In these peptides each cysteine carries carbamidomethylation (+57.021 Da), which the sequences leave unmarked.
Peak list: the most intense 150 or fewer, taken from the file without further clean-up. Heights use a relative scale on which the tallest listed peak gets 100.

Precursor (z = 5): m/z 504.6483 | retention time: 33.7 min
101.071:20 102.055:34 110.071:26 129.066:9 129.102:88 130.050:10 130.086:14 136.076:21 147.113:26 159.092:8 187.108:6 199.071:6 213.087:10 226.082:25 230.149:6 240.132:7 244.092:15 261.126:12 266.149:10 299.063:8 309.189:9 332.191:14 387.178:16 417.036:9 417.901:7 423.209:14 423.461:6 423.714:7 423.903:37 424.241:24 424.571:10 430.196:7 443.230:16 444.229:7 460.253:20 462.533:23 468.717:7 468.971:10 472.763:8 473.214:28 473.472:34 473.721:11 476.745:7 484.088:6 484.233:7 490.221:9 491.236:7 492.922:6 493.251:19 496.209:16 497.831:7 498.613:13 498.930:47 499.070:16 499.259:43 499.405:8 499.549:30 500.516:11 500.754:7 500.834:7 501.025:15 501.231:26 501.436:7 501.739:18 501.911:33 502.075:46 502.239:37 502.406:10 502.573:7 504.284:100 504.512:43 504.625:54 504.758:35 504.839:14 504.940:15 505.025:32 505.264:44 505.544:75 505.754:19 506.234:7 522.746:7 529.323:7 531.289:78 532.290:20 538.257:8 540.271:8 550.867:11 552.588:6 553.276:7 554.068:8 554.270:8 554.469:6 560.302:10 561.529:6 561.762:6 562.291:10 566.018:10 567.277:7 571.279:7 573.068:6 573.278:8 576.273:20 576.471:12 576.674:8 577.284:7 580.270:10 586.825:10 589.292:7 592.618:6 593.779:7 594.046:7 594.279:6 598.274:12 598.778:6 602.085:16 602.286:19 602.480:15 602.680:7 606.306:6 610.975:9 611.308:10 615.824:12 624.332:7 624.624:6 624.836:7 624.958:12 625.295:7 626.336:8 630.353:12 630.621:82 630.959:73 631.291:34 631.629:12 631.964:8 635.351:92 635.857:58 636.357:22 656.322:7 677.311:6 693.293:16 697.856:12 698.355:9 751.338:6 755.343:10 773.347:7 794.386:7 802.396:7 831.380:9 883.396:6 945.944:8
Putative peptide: TKDHASDGAQKSKEYAGDVAQNAK
Match probability: 90%
Theoretical neutral mass: 2518.2048 Da
Precursor mass error: +0.1 ppm
Matched intensity: 26%
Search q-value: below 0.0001
Residues the ladder does not order: T1-K2, D3-A5, S6-D7, G8-A9, Q10-A16, G17-D18, N22-A23
Peak labels:
| m/z | ion |
|---|---|
| 129.102 | y1-H2O |
| 630.621 | b18+++ |
| 531.289 | y5 |
| 630.959 | b18+++ isotope |
| 631.291 | b18+++ 2nd isotope |
| 102.055 | E immonium |
| 110.071 | H immonium |
| 147.113 | y1 |
| 136.076 | Y immonium |
| 532.290 | y5 isotope |
| 460.253 | y4 |
| 101.071 | Q immonium |
| 443.230 | y4-NH3 |
| 244.092 | int(DGA) |
| 332.191 | y3 |
| 130.086 | y1-NH3 |
| 631.629 | b18+++ 3rd isotope |
| 630.353 | y6 |
| 266.149 | y5++ |
| 755.343 | b7 |
| 573.278 | b16+++ |
| 802.396 | y8 |
| 553.276 | b5 |
| 656.322 | y19+++ |
| 444.229 | y4-NH3 isotope |
| 883.396 | b9 |
| 230.149 | b2 |
| 561.762 | b11-NH3++ |

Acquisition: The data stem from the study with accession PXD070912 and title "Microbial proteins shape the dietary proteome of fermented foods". Conditions of this sample: material: tempeh; extract: SDS lysate, S-Trap tryptic peptides. enzyme=trypsin. Fragmentation: HCD; instrument: Orbitrap Exploris 480.